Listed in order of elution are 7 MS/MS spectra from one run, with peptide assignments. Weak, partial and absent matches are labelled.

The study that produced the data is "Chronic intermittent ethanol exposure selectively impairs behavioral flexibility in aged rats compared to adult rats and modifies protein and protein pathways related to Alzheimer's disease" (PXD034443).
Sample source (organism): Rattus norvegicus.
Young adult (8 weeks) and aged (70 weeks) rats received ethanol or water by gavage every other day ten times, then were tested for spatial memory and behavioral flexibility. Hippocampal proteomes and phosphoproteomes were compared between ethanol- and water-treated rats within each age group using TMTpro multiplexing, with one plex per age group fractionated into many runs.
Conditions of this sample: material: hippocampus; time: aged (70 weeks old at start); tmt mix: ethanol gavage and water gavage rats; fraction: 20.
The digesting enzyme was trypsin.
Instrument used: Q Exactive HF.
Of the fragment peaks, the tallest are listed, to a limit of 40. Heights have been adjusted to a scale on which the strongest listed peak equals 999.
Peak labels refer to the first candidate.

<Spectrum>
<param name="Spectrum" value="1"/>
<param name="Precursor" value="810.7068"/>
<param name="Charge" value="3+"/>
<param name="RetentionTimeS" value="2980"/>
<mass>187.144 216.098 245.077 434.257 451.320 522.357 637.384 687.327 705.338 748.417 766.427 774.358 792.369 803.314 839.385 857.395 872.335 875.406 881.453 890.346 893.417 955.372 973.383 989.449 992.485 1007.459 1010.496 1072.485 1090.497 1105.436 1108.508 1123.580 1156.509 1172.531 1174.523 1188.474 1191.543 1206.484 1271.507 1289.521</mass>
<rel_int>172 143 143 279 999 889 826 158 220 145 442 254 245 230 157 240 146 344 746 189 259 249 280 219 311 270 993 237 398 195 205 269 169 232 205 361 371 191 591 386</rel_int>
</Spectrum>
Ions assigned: y1 451.320 | y2 522.357 | y3 637.384 | y4 766.427 | y5 881.453 | y6 1010.496 | y7 1123.580 | b1 434.257 | b4 803.314 | b5 890.346 | b7 1105.436 | b8 1206.484 | y4-H2O 748.417 | y6-H2O 992.485 | b4-H3PO4 705.338 | b5-H3PO4 792.369 | b5-H2O 872.335 | b6-H3PO4 893.417 | b6-H2O 973.383 | b7-H3PO4 1007.459 | b8-H3PO4 1108.508 | b8-H2O 1188.474 | b9-H2O 1289.521 | int. TN 216.098 | int. ED 245.077
Possible sequences:
* (tmtpro)-ES(ph)SDSTNTTIEDEDAK(tmtpro), probability 60%
* (tmtpro)-ESS(ph)DSTNTTIEDEDAK(tmtpro), probability 40%

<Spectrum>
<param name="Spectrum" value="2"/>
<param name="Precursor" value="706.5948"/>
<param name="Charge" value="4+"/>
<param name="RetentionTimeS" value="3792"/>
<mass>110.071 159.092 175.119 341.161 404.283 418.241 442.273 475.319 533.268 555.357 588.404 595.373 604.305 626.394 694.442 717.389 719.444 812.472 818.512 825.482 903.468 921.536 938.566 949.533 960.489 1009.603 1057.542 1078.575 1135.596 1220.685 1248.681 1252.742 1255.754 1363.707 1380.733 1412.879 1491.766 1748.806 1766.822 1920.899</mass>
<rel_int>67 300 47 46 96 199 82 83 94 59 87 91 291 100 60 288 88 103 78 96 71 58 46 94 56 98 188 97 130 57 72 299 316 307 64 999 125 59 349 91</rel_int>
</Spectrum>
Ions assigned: y1 175.119 | y4 418.241 | y5 533.268 | y6 604.305 | y7 717.389 | y8 903.468 | y9 960.489 | y10 1057.542 | b1 442.273 | b2 555.357 | b3 626.394 | b4 812.472 | b5 949.533 | b6 1078.575 | b7 1135.596 | b8 1248.681 | b9 1363.707 | b10 1491.766 | b12 1766.822 | b14 1920.899 | b12-H2O 1748.806 | a5 921.536 | a8 1220.685 | int. PGW 341.161 | immonium H 110.071 | immonium W 159.092
Possible sequences:
* (tmtpro)-HLAWHEGLDQC(cam)DPGWLADGSVR, probability 99%
Formula: C118[13C]7H184N34[15N]2O37S
Explained intensity: 58%
Residues whose order the peaks leave open: C11-D12, G19-V21

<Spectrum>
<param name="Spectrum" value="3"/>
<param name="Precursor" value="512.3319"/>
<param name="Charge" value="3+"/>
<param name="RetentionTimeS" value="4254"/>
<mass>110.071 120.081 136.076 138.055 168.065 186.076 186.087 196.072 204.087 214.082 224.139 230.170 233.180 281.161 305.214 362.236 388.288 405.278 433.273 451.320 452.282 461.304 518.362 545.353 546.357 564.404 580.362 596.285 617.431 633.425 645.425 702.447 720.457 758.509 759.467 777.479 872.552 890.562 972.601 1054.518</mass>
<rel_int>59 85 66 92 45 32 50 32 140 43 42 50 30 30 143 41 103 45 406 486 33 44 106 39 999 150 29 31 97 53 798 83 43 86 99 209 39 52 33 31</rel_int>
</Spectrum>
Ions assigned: y1 451.320 | y2 564.404 | y3 633.425 | y4 720.457 | y5 777.479 | y6 890.562 | b1 362.236 | b2 433.273 | b3 546.357 | b4 645.425 | b5 758.509 | y4-H2O 702.447 | y5-H2O 759.467 | y6-H2O 872.552 | y7-NH3 972.601 | a2 405.278 | a3 518.362 | a4 617.431 | int. GSS(-h2o)-H2O 196.072 | int. GSS(-h2o) 214.082 | tag ion 305.214
Possible sequences:
* (tmtpro)-GALVLGSS(-h2o)LK(tmtpro), probability 80%
* (tmtpro)-GALVLGS(-h2o)SLK(tmtpro), probability 10%

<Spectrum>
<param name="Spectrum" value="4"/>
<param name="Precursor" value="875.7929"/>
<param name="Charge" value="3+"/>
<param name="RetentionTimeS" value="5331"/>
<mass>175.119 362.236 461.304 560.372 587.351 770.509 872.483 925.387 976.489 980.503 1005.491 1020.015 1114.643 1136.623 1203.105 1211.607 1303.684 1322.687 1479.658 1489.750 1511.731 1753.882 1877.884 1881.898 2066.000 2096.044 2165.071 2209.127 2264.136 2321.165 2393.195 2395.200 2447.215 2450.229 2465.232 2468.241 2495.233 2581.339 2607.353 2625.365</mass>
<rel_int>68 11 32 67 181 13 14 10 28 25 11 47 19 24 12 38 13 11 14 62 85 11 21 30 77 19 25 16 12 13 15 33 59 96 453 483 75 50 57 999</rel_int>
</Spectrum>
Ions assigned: y1 175.119 | y5 587.351 | y8 872.483 | y12 1303.684 | y14 1511.731 | y20 2066.000 | y21 2165.071 | y22 2264.136 | b1 362.236 | b2 461.304 | b3 560.372 | b5 770.509 | b9 1114.643 | b11 1322.687 | b15 1753.882 | b19 2096.044 | b20 2209.127 | p 2625.365
Possible sequences:
* (tmtpro)-GVVPLAGTDGETTTQGLDGLLER + a sodium ion in place of a proton (+21.982 Da) (site open), probability 90%

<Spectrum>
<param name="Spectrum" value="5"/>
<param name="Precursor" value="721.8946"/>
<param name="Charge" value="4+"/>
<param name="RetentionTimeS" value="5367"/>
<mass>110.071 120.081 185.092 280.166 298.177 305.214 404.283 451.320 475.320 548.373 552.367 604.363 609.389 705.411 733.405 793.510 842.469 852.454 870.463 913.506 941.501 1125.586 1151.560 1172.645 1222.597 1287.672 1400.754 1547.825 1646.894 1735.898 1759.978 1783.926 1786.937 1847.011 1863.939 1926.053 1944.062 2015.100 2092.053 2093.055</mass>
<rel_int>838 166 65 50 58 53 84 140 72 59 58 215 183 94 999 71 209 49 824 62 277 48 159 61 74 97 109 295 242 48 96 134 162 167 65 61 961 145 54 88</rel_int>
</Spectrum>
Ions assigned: y1 451.320 | y2 552.367 | y3 609.389 | y5 793.510 | y9 1287.672 | y10 1400.754 | y11 1547.825 | y12 1646.894 | y13 1759.978 | y14 1847.011 | y15 1944.062 | y16 2015.100 | b1 404.283 | b2 475.320 | b3 604.363 | b4 733.405 | b5 870.463 | b6 941.501 | b8 1125.586 | b14 1863.939 | b16 2092.053 | y15-H2O 1926.053 | b5-H2O 852.454 | a4 705.411 | a5 842.469 | a6 913.506 | int. PS 185.092 | int. PSI-H2O 280.166 | int. PSI 298.177 | immonium H 110.071 | immonium F 120.081 | tag ion 305.214 | b16 13C 2093.055
Possible sequences:
* (tmtpro)-VAEEHAPSIVFIDEIDAIGTK(tmtpro), carrying a sodium ion in place of a proton (+21.982 Da) at an undetermined site, probability 90%

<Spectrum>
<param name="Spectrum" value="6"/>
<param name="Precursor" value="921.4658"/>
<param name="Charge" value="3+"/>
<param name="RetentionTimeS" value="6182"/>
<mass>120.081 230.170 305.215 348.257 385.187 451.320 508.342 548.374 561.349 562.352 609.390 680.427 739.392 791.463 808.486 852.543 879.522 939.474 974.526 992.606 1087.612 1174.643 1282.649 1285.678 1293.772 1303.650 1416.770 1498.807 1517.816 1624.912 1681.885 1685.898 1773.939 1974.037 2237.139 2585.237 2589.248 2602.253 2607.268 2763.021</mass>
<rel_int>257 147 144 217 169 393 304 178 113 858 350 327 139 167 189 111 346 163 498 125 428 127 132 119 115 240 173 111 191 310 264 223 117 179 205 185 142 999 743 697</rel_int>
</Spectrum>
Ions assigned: y1 451.320 | y8 1282.649 | b4 739.392 | b6 939.474 | immonium F 120.081 | tag ion 305.215
Possible sequences:
* (tmtpro)-TAFDEAIAELDTLSEESYK(tmtpro) with a sodium ion in place of a proton (+21.982 Da); the site is not settled, probability 40%
* none of these, probability 60%

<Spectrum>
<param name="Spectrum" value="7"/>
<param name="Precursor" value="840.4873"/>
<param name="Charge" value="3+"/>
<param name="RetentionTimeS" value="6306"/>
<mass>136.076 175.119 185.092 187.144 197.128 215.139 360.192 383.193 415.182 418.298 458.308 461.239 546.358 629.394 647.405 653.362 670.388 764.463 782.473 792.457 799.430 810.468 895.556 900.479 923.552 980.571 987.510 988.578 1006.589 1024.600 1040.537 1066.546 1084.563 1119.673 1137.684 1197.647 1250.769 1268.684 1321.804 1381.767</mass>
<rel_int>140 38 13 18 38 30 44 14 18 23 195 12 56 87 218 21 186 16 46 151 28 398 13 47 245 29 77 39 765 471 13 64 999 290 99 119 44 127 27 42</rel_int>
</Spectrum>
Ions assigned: y1 175.119 | y4 458.308 | y6 670.388 | y7 799.430 | y8 900.479 | y9 987.510 | y10 1084.563 | y11 1197.647 | y12 1268.684 | y13 1381.767 | b1 418.298 | b2 546.358 | b3 647.405 | b4 810.468 | b5 923.552 | b6 1024.600 | b7 1137.684 | b8 1250.769 | b9 1321.804 | y6-NH3 653.362 | y10-H2O 1066.546 | b3-H2O 629.394 | b4-H2O 792.457 | b6-H2O 1006.589 | b7-H2O 1119.673 | a4 782.473 | a5 895.556 | int. PS 185.092 | int. IT-CO 187.144 | int. IT-H2O 197.128 | int. IT 215.139 | int. PDGL 383.193 | int. PSTE 415.182 | immonium Y 136.076
Possible sequences:
* (tmtpro)-LQTYITLLALPSTEPDGLLR as its M+1 isotope, probability 99%
Formula: C109[13C]7H193N25[15N]2O34
Explained intensity: 97%
Residues whose order the peaks leave open: P15-D16, G17-L19